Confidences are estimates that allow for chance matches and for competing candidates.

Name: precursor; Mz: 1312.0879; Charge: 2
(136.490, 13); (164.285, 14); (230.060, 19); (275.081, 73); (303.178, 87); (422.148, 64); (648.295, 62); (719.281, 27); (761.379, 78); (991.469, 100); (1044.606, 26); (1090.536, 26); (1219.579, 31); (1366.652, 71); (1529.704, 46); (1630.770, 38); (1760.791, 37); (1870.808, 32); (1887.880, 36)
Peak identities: 303.178 y2 +QR, 648.295 y5 +TED, 761.379 y6 +L, 991.469 y8 +TE, 1090.536 y9 +V, 1219.579 y10 +E, 1366.652 y11 +F, 1529.704 y12 +Y, 1630.770 y13 +T, 275.081 b2 +C[Carbamidomethyl]N, 422.148 b3 +F, 719.281 b6-17
Plausible peptides: {"C[Carbamidomethyl]NFTNVQETYFEVTELTEDQR": "firm, 99%"}
PTMs: carbamidomethylation on C1
Formula: C112H167N29O42S
Precursor error: +2.6 ppm
Explained intensity: 80%
Cleavages seen: 11 of 20
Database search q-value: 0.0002
Protein: Titin (Ttn, A2ASS6)
Taxon: Mus musculus

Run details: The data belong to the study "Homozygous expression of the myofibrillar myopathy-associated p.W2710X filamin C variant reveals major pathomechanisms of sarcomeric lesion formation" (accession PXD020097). The sample is from Mus musculus. Sample conditions: material: soleus muscle fiber sarcoplasm, laser-microdissected; extract: tryptic digest. The proteins were cleaved with trypsin. Spectra were acquired on Q Exactive.